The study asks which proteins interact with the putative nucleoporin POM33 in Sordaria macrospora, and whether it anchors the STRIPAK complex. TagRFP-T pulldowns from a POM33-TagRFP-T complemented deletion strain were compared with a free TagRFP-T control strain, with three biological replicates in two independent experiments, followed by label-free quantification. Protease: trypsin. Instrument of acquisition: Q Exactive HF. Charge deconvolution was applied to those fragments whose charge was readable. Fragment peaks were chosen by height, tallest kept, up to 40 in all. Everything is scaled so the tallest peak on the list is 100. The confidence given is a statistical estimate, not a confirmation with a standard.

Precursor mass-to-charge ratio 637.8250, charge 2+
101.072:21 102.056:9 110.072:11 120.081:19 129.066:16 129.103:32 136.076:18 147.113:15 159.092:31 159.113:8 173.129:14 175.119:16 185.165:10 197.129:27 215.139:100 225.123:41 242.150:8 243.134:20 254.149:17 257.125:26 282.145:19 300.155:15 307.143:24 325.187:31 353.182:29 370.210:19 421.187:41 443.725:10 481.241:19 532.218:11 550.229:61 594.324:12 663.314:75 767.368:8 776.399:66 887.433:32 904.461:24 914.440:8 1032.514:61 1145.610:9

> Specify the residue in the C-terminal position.
Residue: lysine (K).

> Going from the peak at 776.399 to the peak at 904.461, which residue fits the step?
Measured gap 128.062 versus residue mass 128.059: a match to glutamine (Q).

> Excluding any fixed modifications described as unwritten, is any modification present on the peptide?
Yes, this peptide carries carbamidomethylation on C10.

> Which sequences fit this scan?
ELGAQLIENC(cam)K
Reliability: 99%

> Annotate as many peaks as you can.
101.072 [imm Q]; 102.056 [a1+]; 129.066 [int(GA)]; 129.103 [y1-H2O+]; 147.113 [y1+]; 215.139 [a2+]; 225.123 [b2-H2O+]; 242.150 [int(QL)]; 243.134 [b2+]; 257.125 [int(GAQ)]; 282.145 [b3-H2O+]; 300.155 [b3+]; 307.143 [y2+]; 353.182 [b4-H2O+]; 370.210 [int(LGAQ)]; 421.187 [y3+]; 443.725 [y7-H2O++]; 481.241 [b5-H2O+]; 532.218 [y4-H2O+]; 550.229 [y4+]; 594.324 [b6-H2O+]; 663.314 [y5+]; 776.399 [y6+]; 887.433 [y7-NH3+]; 904.461 [y7+]; 1032.514 [y9+]

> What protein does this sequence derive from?
Fatty acid synthase subunit alpha (SMACR_00841, A0A8S8ZM27), residues 21 to 31.